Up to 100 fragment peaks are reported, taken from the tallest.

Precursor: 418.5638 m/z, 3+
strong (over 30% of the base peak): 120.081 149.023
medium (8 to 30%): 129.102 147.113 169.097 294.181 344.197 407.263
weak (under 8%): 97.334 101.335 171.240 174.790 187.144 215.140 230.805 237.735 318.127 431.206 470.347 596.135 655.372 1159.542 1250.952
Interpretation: LSETPAFTLFK, 0.50; else ISETPAFTLFK, 0.50
Neutral mass: 1252.670 Da
Peak identities (best match): 120.081 imm. F | 147.113 y1 | 294.181 y2 | 129.102 y1-H2O | 407.263 y3 | 169.097 int PA | 318.127 int SET | 187.144 int TL-CO | 655.372 y5 | 215.140 int TL | 431.206 b4

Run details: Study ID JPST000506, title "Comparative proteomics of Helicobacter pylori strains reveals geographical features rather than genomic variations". The sample: organism: Helicobacter pylori. The peptides result from digestion with trypsin.